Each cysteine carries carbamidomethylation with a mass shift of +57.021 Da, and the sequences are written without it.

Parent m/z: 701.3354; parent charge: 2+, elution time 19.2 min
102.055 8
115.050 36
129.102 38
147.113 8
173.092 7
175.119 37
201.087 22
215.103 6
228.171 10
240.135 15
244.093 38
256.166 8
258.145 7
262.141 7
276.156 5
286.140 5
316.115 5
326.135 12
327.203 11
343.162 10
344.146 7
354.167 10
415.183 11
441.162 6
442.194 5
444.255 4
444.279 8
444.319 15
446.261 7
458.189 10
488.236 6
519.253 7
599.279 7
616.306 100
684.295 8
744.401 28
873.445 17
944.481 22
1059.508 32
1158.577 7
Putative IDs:
  [+43.0058]-AEVDAEKPGATDR: almost certain, 99%
Formula: C56H92N18O24 | Mass error: +2.2 ppm | Explained intensity: 75% | Bonds covered: 9 of 12 | Order not shown by the fragments: G9-D12
Peak assignments:
mz,ion
102.055,E immonium
115.050,b1
173.092,int AT
175.119,y1
201.087,int AE
215.103,int VD
240.135,int EK-H2O
244.093,b2
258.145,int EK
286.140,int VDA
316.115,int DAE
326.135,int EVD-H2O
343.162,b3
344.146,int EVD
415.183,int EVDA
442.194,int PGATD
458.189,b4
519.253,y5
599.279,y6-NH3
616.306,y6
744.401,y7
873.445,y8
944.481,y9
1059.508,y10
1158.577,y11

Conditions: The sample derives from Homo sapiens. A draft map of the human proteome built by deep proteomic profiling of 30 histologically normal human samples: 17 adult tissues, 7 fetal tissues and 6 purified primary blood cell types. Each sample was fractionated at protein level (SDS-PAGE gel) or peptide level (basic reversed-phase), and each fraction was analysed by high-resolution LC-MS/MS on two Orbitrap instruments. Conditions of this sample: clinical group: histologically normal; time: adult; material: CD4+ T cells; extract: basic reversed-phase peptide fractionation; method: basic reversed-phase fractionation, LTQ Orbitrap Velos; fraction: 01. Protease used: trypsin. Fragmentation by HCD.